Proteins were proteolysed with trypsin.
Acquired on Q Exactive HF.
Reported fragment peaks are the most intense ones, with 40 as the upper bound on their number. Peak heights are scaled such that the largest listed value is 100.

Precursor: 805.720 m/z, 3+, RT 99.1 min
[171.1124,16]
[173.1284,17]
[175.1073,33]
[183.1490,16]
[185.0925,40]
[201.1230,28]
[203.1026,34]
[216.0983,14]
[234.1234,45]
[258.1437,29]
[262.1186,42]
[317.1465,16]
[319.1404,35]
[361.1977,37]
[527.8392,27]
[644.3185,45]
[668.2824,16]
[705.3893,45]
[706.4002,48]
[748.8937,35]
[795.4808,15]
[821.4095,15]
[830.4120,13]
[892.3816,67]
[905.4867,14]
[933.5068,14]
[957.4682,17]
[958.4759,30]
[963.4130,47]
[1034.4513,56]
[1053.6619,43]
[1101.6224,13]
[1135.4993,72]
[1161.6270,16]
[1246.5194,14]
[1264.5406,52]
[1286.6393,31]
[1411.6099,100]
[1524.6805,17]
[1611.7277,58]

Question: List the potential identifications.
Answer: TTNFGLGISIFETAASHNDYEK
Confidence in the match: 99%

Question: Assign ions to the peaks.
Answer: 668.2824: y5 | 892.3816: y7 | 963.4130: y8 | 1034.4513: y9 | 1135.4993: y10 | 1264.5406: y11 | 1411.6099: y12 | 1524.6805: y13 | 1611.7277: y14 | 203.1026: b2 | 317.1465: b3 | 258.1437: y2-H2O | 1246.5194: y11-H2O | 185.0925: b2-H2O | 175.1073: a2 | 171.1124: int GL | 173.1284: int IS-CO | 201.1230: int IS | 216.0983: int TN | 234.1234: int NF-CO | 262.1186: int NF | 319.1404: int NFG

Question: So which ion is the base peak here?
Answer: What appears at m/z 1411.6099 is y12, namely the last 12 residues (FETAASHNDYEK), charge 1+.

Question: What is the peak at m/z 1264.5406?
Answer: m/z 1264.5406 = y11; the last 11 residues (ETAASHNDYEK), charge 1+.